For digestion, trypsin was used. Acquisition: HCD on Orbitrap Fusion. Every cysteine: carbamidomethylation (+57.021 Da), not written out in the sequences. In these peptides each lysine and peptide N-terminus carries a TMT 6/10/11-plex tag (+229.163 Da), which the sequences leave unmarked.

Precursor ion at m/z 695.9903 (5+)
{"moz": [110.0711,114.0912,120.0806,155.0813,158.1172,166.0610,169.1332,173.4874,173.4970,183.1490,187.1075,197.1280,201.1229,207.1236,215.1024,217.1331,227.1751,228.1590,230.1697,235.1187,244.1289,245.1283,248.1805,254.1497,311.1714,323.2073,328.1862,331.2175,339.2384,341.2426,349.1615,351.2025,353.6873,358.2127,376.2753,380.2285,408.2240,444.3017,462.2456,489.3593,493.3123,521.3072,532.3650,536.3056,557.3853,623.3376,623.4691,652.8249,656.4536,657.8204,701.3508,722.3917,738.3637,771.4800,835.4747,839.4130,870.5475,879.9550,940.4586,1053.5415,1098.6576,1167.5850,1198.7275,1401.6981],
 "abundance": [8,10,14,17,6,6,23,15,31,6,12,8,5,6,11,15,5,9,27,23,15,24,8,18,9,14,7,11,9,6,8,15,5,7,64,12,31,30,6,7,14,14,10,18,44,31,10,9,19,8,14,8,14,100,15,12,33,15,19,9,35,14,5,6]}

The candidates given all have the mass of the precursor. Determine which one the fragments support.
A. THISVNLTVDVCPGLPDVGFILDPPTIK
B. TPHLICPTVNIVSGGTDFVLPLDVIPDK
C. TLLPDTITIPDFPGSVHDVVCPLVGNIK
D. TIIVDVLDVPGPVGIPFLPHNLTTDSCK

Choose D, TIIVDVLDVPGPVGIPFLPHNLTTDSCK.

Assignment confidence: 0.99
Explained peaks:
110.0711	imm H
120.0806	imm F
155.0813	PG internal
169.1332	VP-CO internal
187.1075	VD-CO internal
197.1280	VP internal
207.1236	PH-CO internal
215.1024	VD internal
217.1331	PF-CO internal
227.1751	II internal
230.1697	whole tag
235.1187	PH internal
245.1283	PF internal
254.1497	VPG internal
311.1714	GPVG internal
328.1862	IVD internal
331.2175	b1
349.1615	PHN internal
351.2025	VPGP internal
358.2127	IPF internal
376.2753	y1
408.2240	PGPVG internal
444.3017	b2
462.2456	LPHN internal
521.3072	PGPVGI internal
536.3056	y2
557.3853	b3
623.3376	y3
652.8249	y9 2+
656.4536	b4
701.3508	y10 2+
738.3637	y4
771.4800	b5
839.4130	y5
870.5475	b6
879.9550	y13 2+
940.4586	y6
1053.5415	y7
1098.6576	b8
1167.5850	y8
1401.6981	y10